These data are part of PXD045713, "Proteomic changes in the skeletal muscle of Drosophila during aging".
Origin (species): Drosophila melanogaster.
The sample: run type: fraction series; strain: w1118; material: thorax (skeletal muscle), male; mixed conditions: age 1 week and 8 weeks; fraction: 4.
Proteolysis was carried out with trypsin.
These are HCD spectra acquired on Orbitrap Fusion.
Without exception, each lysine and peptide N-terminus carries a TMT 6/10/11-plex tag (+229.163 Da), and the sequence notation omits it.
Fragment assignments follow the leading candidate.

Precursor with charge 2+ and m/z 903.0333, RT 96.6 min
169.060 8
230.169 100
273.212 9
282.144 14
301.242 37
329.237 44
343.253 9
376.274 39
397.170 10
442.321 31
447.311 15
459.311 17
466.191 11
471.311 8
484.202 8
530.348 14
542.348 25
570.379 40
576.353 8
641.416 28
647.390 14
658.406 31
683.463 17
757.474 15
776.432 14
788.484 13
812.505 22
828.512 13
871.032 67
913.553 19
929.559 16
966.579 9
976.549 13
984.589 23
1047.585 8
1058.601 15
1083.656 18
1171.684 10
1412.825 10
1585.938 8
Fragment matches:
y1+ +K	376.274
b1+ +V	329.237
b2+ +I	442.321
b3+ +Q	570.379
b4+ +L	683.463
b5+ +E	812.505
b6+ +T	913.553
b7+ +A	984.589
b8+ +V	1083.656
y2-CH4SO+	459.311
y3-CH4SO+	530.348
y5-CH4SO+	658.406
y6-CH4SO+	757.474
y7-CH4SO+	828.512
y8-CH4SO+	929.559
y9-CH4SO+	1058.601
y10-CH4SO+	1171.684
y12-CH4SO+	1412.825
b7-H2O+	966.579
a1+	301.242
precursor-CH4SO++	871.032
tag ion	230.169
Sequences that fit: {"VIQLETAVGAAM[+15.9949]K": "98%"}
Mods: oxidation on M12
Molecular formula: C74[13C]8H143N17[15N]2O23S
Mass error: -0.7 ppm
Cleavages seen: 9 of 12
Order not fixed by the main ion series: G9-M12